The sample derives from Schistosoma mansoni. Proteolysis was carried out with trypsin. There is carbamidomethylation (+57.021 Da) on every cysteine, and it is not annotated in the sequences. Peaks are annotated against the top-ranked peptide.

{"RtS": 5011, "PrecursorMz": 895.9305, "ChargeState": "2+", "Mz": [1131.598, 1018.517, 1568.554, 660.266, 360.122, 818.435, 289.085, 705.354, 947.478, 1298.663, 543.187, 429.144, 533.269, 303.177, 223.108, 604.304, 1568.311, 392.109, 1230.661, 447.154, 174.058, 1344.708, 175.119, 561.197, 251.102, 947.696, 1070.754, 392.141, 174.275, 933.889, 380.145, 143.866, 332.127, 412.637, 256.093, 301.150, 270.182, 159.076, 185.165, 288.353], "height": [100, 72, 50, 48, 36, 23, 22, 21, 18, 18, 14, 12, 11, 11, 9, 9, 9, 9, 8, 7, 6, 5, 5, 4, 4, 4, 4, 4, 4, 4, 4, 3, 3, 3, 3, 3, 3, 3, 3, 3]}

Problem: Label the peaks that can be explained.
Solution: 175.119 is y1 | 303.177 is y2 | 533.269 is y4 | 604.304 is y5 | 705.354 is y6 | 818.435 is y7 | 947.478 is y8 | 1018.517 is y9 | 1131.598 is y10 | 1230.661 is y11 | 1344.708 is y12 | 174.058 is b1 | 289.085 is b2 | 360.122 is b3 | 447.154 is b4 | 561.197 is b5 | 660.266 is b6 | 429.144 is b4-H2O | 543.187 is b5-H2O | 332.127 is a3 | 159.076 is internal AS | 301.150 is internal SNV

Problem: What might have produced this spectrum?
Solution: [Acetyl]-MDASNVIAELTATEQR - almost certain, 99%

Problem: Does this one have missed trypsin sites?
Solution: Zero missed sites.

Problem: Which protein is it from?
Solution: Syntaxin-12, putative (G4LZ54), residues 1 to 16.

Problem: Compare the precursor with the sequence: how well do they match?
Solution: m/z calculated: 895.9331. Resulting error: -2.9 ppm.